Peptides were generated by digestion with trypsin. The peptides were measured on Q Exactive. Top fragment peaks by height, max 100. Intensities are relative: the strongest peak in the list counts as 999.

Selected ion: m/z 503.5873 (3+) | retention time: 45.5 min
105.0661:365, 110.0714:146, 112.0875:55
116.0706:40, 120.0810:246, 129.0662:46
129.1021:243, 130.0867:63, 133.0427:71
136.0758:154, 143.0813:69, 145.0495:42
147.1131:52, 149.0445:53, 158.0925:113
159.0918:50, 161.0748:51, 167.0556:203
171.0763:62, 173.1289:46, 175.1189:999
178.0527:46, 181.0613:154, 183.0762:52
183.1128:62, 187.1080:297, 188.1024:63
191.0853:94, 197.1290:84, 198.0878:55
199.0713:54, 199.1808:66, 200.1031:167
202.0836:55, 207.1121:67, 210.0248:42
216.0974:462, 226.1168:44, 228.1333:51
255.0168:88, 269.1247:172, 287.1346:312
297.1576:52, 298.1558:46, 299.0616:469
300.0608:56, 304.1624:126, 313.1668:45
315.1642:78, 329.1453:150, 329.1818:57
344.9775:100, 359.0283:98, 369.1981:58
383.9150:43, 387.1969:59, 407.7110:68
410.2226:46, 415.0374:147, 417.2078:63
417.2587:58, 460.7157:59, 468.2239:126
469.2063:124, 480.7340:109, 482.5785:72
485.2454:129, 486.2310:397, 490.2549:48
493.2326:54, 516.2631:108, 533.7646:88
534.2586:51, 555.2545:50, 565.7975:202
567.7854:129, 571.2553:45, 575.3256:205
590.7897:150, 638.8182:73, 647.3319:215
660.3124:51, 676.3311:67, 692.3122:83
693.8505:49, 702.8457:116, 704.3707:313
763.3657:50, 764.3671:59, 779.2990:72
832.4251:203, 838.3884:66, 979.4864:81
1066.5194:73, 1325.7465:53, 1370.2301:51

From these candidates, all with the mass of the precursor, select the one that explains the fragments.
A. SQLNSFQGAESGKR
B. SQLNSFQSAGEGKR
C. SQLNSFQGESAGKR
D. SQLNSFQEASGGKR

Candidate D: SQLNSFQEASGGKR. b and y ions with a match: 11 for A, 11 for B, 11 for C and 13 for D.

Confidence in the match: 99%
Matched peaks:
175.1189,y1
216.0974,b2
704.3707,y7
120.0810,imm F
647.3319,y12²⁺
575.3256,y6
832.4251,y8
329.1453,internal-QEA
590.7897,y11²⁺
702.8457,y13-NH3²⁺
158.0925,y1-NH3
533.7646,y10²⁺
979.4864,y9
315.1642,internal-LNS
1066.5194,y10
638.8182,y12-NH3²⁺
407.7110,y8-H2O²⁺
188.1024,a2
417.2587,y4
329.1818,b3
202.0836,internal-SGG
198.0878,b2-H2O
112.0875,imm R-NH3
199.0713,b2-NH3
297.1576,internal-LNS-H2O
490.2549,y9²⁺